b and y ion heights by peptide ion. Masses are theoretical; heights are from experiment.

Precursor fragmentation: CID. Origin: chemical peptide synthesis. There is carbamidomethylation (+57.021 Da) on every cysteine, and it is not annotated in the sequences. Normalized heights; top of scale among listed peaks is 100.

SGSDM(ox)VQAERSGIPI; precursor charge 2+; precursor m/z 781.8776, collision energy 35
Mz: 229.155, rel_int: 14, annotation: y2
Mz: 342.239, rel_int: 1, annotation: y3
Mz: 347.120, rel_int: 1, annotation: b4
Mz: 386.222, rel_int: 1, annotation: y7^2
Mz: 399.260, rel_int: 1, annotation: y4
Mz: 486.292, rel_int: 1, annotation: y5
Mz: 494.155, rel_int: 1, annotation: b5
Mz: 535.304, rel_int: 1, annotation: y10^2
Mz: 539.235, rel_int: 1, annotation: b10^2
Mz: 582.751, rel_int: 1, annotation: b11^2
Mz: 593.224, rel_int: 2, annotation: b6
Mz: 611.262, rel_int: 4, annotation: b12^2
Mz: 642.393, rel_int: 5, annotation: y6
Mz: 666.335, rel_int: 1, annotation: y12^2
Mz: 667.804, rel_int: 24, annotation: b13^2
Mz: 716.330, rel_int: 4, annotation: b14^2
Mz: 721.282, rel_int: 1, annotation: b7
Mz: 738.362, rel_int: 1, annotation: y14^2
Mz: 771.436, rel_int: 2, annotation: y7
Mz: 792.319, rel_int: 1, annotation: b8
Mz: 842.473, rel_int: 4, annotation: y8
Mz: 921.362, rel_int: 3, annotation: b9
Mz: 970.532, rel_int: 3, annotation: y9
Mz: 1069.600, rel_int: 1, annotation: y10
Mz: 1077.463, rel_int: 3, annotation: b10
Mz: 1164.495, rel_int: 1, annotation: b11
Mz: 1216.635, rel_int: 1, annotation: y11
Mz: 1221.516, rel_int: 2, annotation: b12
Mz: 1334.600, rel_int: 100, annotation: b13

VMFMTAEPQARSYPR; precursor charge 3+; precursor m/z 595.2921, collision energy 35
Mz: 175.119, rel_int: 1, annotation: y1
Mz: 231.116, rel_int: 7, annotation: b2
Mz: 272.172, rel_int: 1, annotation: y2
Mz: 339.688, rel_int: 1, annotation: y5^2
Mz: 375.206, rel_int: 1, annotation: y6^2
Mz: 378.185, rel_int: 7, annotation: b3
Mz: 435.235, rel_int: 1, annotation: y3
Mz: 439.236, rel_int: 1, annotation: y7^2
Mz: 487.762, rel_int: 14, annotation: y8^2
Mz: 509.225, rel_int: 4, annotation: b4
Mz: 522.267, rel_int: 1, annotation: y4
Mz: 552.283, rel_int: 8, annotation: y9^2
Mz: 587.802, rel_int: 21, annotation: y10^2
Mz: 610.273, rel_int: 2, annotation: b5
Mz: 631.805, rel_int: 1, annotation: b11^2
Mz: 638.326, rel_int: 36, annotation: y11^2
Mz: 675.321, rel_int: 1, annotation: b12^2
Mz: 681.310, rel_int: 3, annotation: b6
Mz: 703.846, rel_int: 29, annotation: y12^2
Mz: 749.405, rel_int: 1, annotation: y6
Mz: 756.852, rel_int: 1, annotation: b13^2
Mz: 777.380, rel_int: 100, annotation: y13^2
Mz: 805.379, rel_int: 1, annotation: b14^2
Mz: 810.352, rel_int: 3, annotation: b7
Mz: 842.900, rel_int: 2, annotation: y14^2
Mz: 877.464, rel_int: 1, annotation: y7
Mz: 907.405, rel_int: 1, annotation: b8
Mz: 1035.464, rel_int: 1, annotation: b9
Mz: 1103.559, rel_int: 1, annotation: y9

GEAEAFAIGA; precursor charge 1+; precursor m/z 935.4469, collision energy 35
Mz: 331.198, rel_int: 1, annotation: y4
Mz: 387.151, rel_int: 1, annotation: b4
Mz: 458.188, rel_int: 1, annotation: b5
Mz: 478.266, rel_int: 2, annotation: y5
Mz: 549.303, rel_int: 1, annotation: y6
Mz: 605.257, rel_int: 6, annotation: b6
Mz: 676.294, rel_int: 24, annotation: b7
Mz: 678.346, rel_int: 1, annotation: y7
Mz: 749.383, rel_int: 1, annotation: y8
Mz: 789.378, rel_int: 100, annotation: b8
Mz: 846.399, rel_int: 23, annotation: b9
Mz: 878.425, rel_int: 1, annotation: y9

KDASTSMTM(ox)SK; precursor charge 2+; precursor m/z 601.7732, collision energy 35
Mz: 234.145, rel_int: 6, annotation: y2
Mz: 244.129, rel_int: 18, annotation: b2
Mz: 252.127, rel_int: 1, annotation: b5^2
Mz: 307.138, rel_int: 1, annotation: y5^2
Mz: 315.166, rel_int: 11, annotation: b3
Mz: 361.163, rel_int: 1, annotation: b7^2
Mz: 381.180, rel_int: 4, annotation: y3
Mz: 401.178, rel_int: 4, annotation: y7^2
Mz: 402.198, rel_int: 3, annotation: b4
Mz: 480.212, rel_int: 10, annotation: y9^2
Mz: 482.228, rel_int: 16, annotation: y4
Mz: 485.204, rel_int: 6, annotation: b9^2
Mz: 503.246, rel_int: 5, annotation: b5
Mz: 537.726, rel_int: 12, annotation: y10^2
Mz: 590.278, rel_int: 19, annotation: b6
Mz: 613.268, rel_int: 7, annotation: y5
Mz: 700.300, rel_int: 28, annotation: y6
Mz: 721.319, rel_int: 12, annotation: b7
Mz: 801.348, rel_int: 34, annotation: y7
Mz: 822.366, rel_int: 5, annotation: b8
Mz: 888.380, rel_int: 27, annotation: y8
Mz: 959.417, rel_int: 60, annotation: y9
Mz: 969.402, rel_int: 9, annotation: b9
Mz: 1056.434, rel_int: 27, annotation: b10
Mz: 1074.444, rel_int: 100, annotation: y10

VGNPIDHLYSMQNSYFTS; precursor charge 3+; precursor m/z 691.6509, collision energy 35
Mz: 207.098, rel_int: 1, annotation: y2
Mz: 271.140, rel_int: 19, annotation: b3
Mz: 354.166, rel_int: 2, annotation: y3
Mz: 367.185, rel_int: 3, annotation: b7^2
Mz: 368.193, rel_int: 2, annotation: b4
Mz: 423.727, rel_int: 7, annotation: b8^2
Mz: 481.277, rel_int: 10, annotation: b5
Mz: 505.259, rel_int: 85, annotation: b9^2
Mz: 517.229, rel_int: 4, annotation: y4
Mz: 548.775, rel_int: 25, annotation: b10^2
Mz: 596.304, rel_int: 19, annotation: b6
Mz: 604.261, rel_int: 8, annotation: y5
Mz: 614.295, rel_int: 81, annotation: b11^2
Mz: 678.324, rel_int: 100, annotation: b12^2
Mz: 718.304, rel_int: 6, annotation: y6
Mz: 733.363, rel_int: 4, annotation: b7
Mz: 735.346, rel_int: 51, annotation: b13^2
Mz: 739.324, rel_int: 6, annotation: y12^2
Mz: 778.862, rel_int: 27, annotation: b14^2
Mz: 796.838, rel_int: 4, annotation: y13^2
Mz: 846.363, rel_int: 20, annotation: y7
Mz: 846.447, rel_int: 20, annotation: b8
Mz: 853.380, rel_int: 6, annotation: y14^2
Mz: 860.393, rel_int: 25, annotation: b15^2
Mz: 901.906, rel_int: 10, annotation: y15^2
Mz: 933.928, rel_int: 17, annotation: b16^2
Mz: 958.928, rel_int: 5, annotation: y16^2
Mz: 977.403, rel_int: 4, annotation: y8
Mz: 984.451, rel_int: 32, annotation: b17^2
Mz: 987.439, rel_int: 8, annotation: y17^2
Mz: 1009.510, rel_int: 30, annotation: b9
Mz: 1064.435, rel_int: 8, annotation: y9
Mz: 1096.542, rel_int: 19, annotation: b10
Mz: 1227.499, rel_int: 8, annotation: y10
Mz: 1227.583, rel_int: 8, annotation: b11
Mz: 1469.684, rel_int: 1, annotation: b13